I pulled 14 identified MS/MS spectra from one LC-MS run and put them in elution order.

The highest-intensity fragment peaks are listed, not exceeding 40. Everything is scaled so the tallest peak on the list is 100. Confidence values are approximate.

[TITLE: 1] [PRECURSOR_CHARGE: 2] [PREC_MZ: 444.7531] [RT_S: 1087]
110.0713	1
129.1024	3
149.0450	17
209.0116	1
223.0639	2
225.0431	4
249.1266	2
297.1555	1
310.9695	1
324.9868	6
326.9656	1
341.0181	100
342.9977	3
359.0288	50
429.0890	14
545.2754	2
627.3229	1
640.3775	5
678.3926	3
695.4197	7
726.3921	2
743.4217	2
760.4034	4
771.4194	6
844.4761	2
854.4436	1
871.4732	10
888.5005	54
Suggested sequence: KSKPGAAMV (prob. 90%)
Modifications: none
Monoisotopic mass: 887.4899 Da
Share of listed intensity explained: 24%
Source protein: Heterogeneous nuclear ribonucleoprotein L (HNRNPL, P14866)
Assigned peaks:
- 888.50: precursor
- 771.42: b8
- 640.38: b7
- 760.40: y8
- 743.42: a8
- 545.28: y6
- 249.13: y2

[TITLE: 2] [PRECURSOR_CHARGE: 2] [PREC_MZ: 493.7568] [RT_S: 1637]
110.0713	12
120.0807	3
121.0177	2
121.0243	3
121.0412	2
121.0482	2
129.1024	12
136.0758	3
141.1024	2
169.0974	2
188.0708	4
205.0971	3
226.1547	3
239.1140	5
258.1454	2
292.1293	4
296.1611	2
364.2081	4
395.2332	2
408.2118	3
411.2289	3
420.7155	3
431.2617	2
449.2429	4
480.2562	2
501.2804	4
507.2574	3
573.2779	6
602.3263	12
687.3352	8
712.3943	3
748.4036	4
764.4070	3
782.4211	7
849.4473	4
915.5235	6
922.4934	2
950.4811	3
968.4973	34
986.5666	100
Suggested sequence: HTIQKSSW (prob. 99%)
Modifications: none
Monoisotopic mass: 985.4981 Da
Share of listed intensity explained: 16%
Source protein: F-box/LRR-repeat protein 3 (FBXL3, Q9UKT7)
Assigned peaks:
- 110.07: immonium H
- 782.42: b7
- 239.11: b2
- 748.40: y6
- 849.45: y7
- 292.13: y2
- 205.10: y1
- 764.41: b7-H2O
- 507.26: y4
- 480.26: b4

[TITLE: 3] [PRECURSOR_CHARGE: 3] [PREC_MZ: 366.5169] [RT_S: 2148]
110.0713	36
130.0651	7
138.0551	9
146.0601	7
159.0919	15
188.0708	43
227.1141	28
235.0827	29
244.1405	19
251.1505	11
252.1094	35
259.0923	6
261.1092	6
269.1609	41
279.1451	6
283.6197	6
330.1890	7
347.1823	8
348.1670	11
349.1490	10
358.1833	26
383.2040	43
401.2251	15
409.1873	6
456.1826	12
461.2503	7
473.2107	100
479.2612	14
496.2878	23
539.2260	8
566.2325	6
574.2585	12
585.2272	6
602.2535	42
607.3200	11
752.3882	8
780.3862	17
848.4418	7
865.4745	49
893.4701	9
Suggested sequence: SRNDELNHL (prob. 99%)
Modifications: none
Monoisotopic mass: 1096.5261 Da
Share of listed intensity explained: 61%
Source protein: E3 ubiquitin-protein ligase RNF213 (RNF213, Q63HN8)
Assigned peaks:
- 473.21: b4
- 383.20: y3
- 602.25: b5
- 269.16: y2
- 110.07: immonium H
- 252.11: int. NH
- 227.11: b2-NH3
- 358.18: b3
- 496.29: y4
- 244.14: b2
- 479.26: y4-NH3
- 456.18: b4-NH3
- 574.26: a5
- 607.32: y5-H2O
- 251.15: y2-H2O
- 330.19: a3
- 585.23: b5-NH3

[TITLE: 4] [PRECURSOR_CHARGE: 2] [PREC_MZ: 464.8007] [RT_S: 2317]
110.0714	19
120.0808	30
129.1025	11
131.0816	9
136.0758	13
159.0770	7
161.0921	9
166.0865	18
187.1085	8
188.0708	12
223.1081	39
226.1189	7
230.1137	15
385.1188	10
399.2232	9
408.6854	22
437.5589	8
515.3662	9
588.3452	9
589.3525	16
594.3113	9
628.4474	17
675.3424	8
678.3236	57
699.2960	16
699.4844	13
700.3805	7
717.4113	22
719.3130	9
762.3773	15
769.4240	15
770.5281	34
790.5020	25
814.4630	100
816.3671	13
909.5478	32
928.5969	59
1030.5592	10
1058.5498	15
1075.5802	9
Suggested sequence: SAAAIKRIV (prob. 90%)
Modifications: none
Monoisotopic mass: 927.5866 Da
Share of listed intensity explained: 21%
Source protein: Low density lipoprotein receptor adapter protein 1 (LDLRAP1, Q5SW96)
Assigned peaks:
- 928.60: precursor
- 770.53: y7
- 628.45: y5
- 230.11: b3
- 699.48: y6
- 131.08: a2
- 515.37: y4
- 159.08: b2

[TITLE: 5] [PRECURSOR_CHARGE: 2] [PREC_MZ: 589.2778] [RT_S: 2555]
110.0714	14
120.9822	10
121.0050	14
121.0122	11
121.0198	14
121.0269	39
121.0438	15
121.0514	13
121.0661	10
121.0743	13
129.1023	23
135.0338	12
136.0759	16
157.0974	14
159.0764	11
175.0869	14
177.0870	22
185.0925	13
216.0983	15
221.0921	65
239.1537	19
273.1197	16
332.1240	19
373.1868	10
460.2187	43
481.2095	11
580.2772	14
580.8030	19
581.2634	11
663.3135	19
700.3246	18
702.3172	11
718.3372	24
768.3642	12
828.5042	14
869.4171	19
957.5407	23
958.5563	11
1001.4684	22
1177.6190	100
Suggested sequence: SPFQPQTTGGSA (prob. 90%)
Modifications: none
Monoisotopic mass: 1176.5411 Da
Share of listed intensity explained: 32%
Source protein: Arf-GAP domain and FG repeat-containing protein 1 (AGFG1, P52594)
Assigned peaks:
- 460.22: b4
- 718.34: y8
- 177.09: y2
- 1001.47: b10
- 869.42: b8-H2O
- 700.32: y8-H2O
- 273.12: y4-H2O
- 216.10: y3-H2O
- 157.10: a2
- 580.28: precursor-H2O^2+
- 185.09: b2
- 768.36: b7-H2O
- 159.08: y2-H2O
- 373.19: int. PFQ

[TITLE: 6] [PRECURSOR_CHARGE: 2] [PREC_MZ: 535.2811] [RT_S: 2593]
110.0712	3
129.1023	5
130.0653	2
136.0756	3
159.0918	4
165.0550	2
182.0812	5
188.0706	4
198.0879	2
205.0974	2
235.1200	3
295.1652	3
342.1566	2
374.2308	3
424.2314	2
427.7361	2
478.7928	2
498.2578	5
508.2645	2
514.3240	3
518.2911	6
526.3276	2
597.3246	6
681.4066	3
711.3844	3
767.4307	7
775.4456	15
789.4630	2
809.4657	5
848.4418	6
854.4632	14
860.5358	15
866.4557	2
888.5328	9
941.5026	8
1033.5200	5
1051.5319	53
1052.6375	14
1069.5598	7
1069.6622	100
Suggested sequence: QSSGLVRHW (prob. 99%)
Modifications: none
Monoisotopic mass: 1068.5465 Da
Share of listed intensity explained: 21%
Source protein: Zinc finger protein with KRAB and SCAN domains 8 (ZKSCAN8, Q15776)
Assigned peaks:
- 854.46: y7
- 941.50: y8
- 767.43: y6
- 1069.56: precursor
- 597.32: y4
- 848.44: b8-NH3
- 498.26: y3
- 159.09: immonium W
- 110.07: immonium H
- 711.38: b7-NH3
- 342.16: y2
- 424.23: b8-H2O^2+
- 198.09: b2-H2O
- 427.74: y7^2+
- 205.10: y1

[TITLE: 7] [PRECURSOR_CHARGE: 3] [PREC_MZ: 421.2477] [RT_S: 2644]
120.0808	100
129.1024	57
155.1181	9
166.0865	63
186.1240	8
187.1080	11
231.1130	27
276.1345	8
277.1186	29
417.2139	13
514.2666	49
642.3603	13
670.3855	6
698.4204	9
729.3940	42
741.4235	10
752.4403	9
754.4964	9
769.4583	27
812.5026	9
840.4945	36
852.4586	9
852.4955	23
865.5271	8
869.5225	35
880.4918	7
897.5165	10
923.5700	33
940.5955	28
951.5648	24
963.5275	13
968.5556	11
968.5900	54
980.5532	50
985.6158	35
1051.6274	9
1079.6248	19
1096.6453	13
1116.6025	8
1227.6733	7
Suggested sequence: KAAGKGKLDVQF (prob. 90%)
Modifications: none
Monoisotopic mass: 1260.7190 Da
Share of listed intensity explained: 44%
Source protein: Filamin-A (FLNA, P21333)
Assigned peaks:
- 120.08: immonium F
- 166.09: y1
- 968.59: b10
- 869.52: b9
- 277.12: y2-NH3
- 940.60: a10
- 951.56: b10-NH3
- 852.50: b9-NH3
- 1079.62: b11-NH3
- 1096.65: b11
- 754.50: b8
- 276.13: y2-H2O
- 1116.60: y11-NH3

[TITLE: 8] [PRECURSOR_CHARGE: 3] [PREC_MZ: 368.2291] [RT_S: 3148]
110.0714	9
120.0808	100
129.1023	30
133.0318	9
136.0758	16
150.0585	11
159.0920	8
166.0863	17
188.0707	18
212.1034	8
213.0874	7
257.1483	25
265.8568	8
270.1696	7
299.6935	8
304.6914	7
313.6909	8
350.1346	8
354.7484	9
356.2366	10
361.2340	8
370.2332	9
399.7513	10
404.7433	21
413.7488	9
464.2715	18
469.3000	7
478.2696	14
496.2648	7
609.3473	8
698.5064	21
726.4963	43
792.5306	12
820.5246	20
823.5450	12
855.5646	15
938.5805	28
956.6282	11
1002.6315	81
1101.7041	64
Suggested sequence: RSKKLLPNF (prob. 90%)
Modifications: none
Monoisotopic mass: 1101.6659 Da
Share of listed intensity explained: 28%
Source protein: AMP deaminase 3 (AMPD3, Q01432)
Assigned peaks:
- 120.08: immonium F
- 726.50: b6
- 698.51: a6
- 166.09: y1
- 823.55: b7
- 354.75: b6-H2O^2+
- 469.30: b8^2+

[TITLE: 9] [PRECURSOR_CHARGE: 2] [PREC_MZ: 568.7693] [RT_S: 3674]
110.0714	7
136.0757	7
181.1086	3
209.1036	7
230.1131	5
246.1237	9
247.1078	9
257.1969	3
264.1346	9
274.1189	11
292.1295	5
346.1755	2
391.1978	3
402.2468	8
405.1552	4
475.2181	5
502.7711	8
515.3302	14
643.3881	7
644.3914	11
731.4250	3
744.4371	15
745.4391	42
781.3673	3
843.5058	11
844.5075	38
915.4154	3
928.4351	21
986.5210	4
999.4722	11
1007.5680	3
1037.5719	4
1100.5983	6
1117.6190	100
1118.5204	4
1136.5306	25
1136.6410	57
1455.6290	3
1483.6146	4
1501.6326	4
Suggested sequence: HAFEFMQRA (prob. 90%)
Modifications: none
Monoisotopic mass: 1135.5233 Da
Share of listed intensity explained: 15%
Source protein: NELL2-interacting cell ontogeny regulator 1 (NICOL1, Q5BLP8)
Assigned peaks:
- 1136.53: precursor
- 928.44: y7
- 999.47: y8
- 209.10: b2
- 110.07: immonium H
- 781.37: y6
- 181.11: a2
Further peaks fit a co-eluting peptide: QYVTQINRL (2+, m/z 567.82): b2 292.13, b3 391.20, y3 402.25, y4 515.33, y5 643.39, y6 744.44, y7 843.51

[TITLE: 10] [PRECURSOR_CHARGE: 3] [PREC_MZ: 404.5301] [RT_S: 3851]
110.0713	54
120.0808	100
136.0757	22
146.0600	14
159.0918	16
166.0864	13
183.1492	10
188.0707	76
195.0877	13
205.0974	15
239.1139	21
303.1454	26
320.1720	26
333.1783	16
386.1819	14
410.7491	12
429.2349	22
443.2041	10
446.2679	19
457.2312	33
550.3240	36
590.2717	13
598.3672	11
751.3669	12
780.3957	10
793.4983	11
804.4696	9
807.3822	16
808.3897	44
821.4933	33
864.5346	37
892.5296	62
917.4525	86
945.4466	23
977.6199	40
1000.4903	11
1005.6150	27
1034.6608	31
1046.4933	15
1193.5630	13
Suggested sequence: YRHFFGHTF (prob. 99%)
Modifications: none
Monoisotopic mass: 1210.5672 Da
Share of listed intensity explained: 49%
Source protein: Cell cycle progression protein 1 (CCPG1, Q9ULG6)
Assigned peaks:
- 120.08: immonium F
- 917.45: a7
- 110.07: immonium H
- 808.39: b6
- 457.23: b3
- 320.17: b2
- 303.15: b2-NH3
- 945.45: b7
- 136.08: immonium Y
- 429.23: a3
- 1046.49: b8
- 386.18: y3-H2O
- 166.09: y1
- 590.27: y5-H2O
- 751.37: b5
- 780.40: a6
- 443.20: y4-H2O

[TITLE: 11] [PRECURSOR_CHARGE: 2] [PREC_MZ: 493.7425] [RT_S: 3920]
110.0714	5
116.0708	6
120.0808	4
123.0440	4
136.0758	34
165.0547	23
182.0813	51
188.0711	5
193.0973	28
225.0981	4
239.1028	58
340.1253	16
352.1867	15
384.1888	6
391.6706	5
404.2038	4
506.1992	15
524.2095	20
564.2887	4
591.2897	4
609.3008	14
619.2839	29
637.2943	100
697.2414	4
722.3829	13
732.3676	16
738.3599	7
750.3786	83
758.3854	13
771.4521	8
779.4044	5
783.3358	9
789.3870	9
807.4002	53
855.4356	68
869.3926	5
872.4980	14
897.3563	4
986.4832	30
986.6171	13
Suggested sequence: MPGAFVHEV (prob. 90%)
Modifications: none
Monoisotopic mass: 985.4691 Da
Share of listed intensity explained: 16%
Source protein: Glucose-fructose oxidoreductase domain-containing protein 2 (GFOD2, Q3B7J2)
Assigned peaks:
- 855.44: y8
- 986.48: precursor
- 758.39: y7
- 384.19: y3
- 110.07: immonium H
- 869.39: b8
- 120.08: immonium F
Further peaks fit a co-eluting peptide: HSDPSILGY (2+, m/z 494.74): y1 182.08, b2 225.10, y2 239.10, b3 340.13, y3 352.19, b5 524.21, b6 637.29, b7 750.38, b8 807.40

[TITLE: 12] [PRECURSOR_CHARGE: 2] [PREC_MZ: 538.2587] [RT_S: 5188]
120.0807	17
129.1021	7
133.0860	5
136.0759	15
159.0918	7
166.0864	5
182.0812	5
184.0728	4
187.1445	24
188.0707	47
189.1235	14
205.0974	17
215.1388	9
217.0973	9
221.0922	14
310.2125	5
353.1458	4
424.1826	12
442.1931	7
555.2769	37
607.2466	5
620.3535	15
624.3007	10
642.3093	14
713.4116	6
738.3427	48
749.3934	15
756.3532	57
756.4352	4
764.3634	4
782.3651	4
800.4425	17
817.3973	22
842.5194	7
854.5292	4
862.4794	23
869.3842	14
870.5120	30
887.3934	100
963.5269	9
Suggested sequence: DPASALSNMVA (prob. 99%)
Modifications: none
Monoisotopic mass: 1074.5016 Da
Share of listed intensity explained: 47%
Source protein: Fatty acid synthase (FASN, P49327)
Assigned peaks:
- 887.39: b9
- 756.35: b8
- 738.34: b8-H2O
- 555.28: b6
- 189.12: y2
- 642.31: b7
- 869.38: b9-H2O
- 424.18: b5-H2O
- 624.30: b7-H2O
- 442.19: b5
- 353.15: b4-H2O

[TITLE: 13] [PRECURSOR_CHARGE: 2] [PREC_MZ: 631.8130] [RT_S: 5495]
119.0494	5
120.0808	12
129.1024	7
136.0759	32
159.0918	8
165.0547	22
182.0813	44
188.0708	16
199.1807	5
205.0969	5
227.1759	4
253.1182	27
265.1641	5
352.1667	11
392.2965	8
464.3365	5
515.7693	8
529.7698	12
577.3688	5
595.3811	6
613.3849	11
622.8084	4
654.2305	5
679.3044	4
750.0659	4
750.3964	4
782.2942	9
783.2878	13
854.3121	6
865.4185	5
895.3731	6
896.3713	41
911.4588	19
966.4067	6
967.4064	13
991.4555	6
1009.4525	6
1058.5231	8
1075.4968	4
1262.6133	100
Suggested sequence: [Gln->pyro-Glu]-QSAKDRLEFW (prob. 90%)
Modifications: cyclisation to pyroglutamate on the N-terminus
Monoisotopic mass: 1261.6091 Da
Share of listed intensity explained: 36%
Source protein: Nesprin-1 (SYNE1, Q8NF91)
Assigned peaks:
- 1262.61: precursor
- 911.46: b8
- 120.08: immonium F
- 529.77: b9^2+
- 352.17: y2
- 159.09: immonium W
- 1058.52: b9
- 205.10: y1
- 865.42: y6
- 750.40: y5
- 622.81: precursor-H2O^2+

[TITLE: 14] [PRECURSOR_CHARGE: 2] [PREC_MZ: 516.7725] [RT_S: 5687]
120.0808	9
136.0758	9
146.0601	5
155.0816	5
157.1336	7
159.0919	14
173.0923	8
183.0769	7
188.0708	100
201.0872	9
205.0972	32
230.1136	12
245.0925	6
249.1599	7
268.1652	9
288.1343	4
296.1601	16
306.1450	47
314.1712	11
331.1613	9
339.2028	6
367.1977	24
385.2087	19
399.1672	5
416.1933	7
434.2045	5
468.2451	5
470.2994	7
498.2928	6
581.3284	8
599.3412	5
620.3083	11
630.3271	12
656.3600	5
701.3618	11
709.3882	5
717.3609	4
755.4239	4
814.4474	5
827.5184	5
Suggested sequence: EALALTQTW (prob. 99%)
Modifications: none
Monoisotopic mass: 1031.5288 Da
Share of listed intensity explained: 58%
Source protein: HLA class I histocompatibility antigen, alpha chain E (HLA-E, P13747)
Assigned peaks:
- 306.15: y2
- 205.10: y1
- 367.20: b4-H2O
- 385.21: b4
- 296.16: b3-H2O
- 159.09: immonium W
- 230.11: int. TQ
- 630.33: y5-H2O
- 701.36: y6-H2O
- 314.17: b3
- 201.09: b2
- 331.16: int. TQT
- 173.09: a2
- 581.33: b6-H2O
- 416.19: y3-H2O
- 470.30: a5
- 183.08: b2-H2O
- 498.29: b5
- 434.20: y3
- 709.39: b7-H2O
- 814.45: y7-H2O
- 599.34: b6
- 288.13: y2-H2O

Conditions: The sample comes from Homo sapiens. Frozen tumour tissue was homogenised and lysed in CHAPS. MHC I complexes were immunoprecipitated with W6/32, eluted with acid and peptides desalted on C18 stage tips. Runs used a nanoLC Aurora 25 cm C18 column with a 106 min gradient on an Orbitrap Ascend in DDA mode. Sample details: material: primary tumor tissue (colon); clinical group: colorectal adenocarcinoma; extract: HLA class I peptides (W6/32 immunoprecipitation). No protease digestion was performed before the peptides were measured. Instrument of acquisition: Orbitrap Ascend.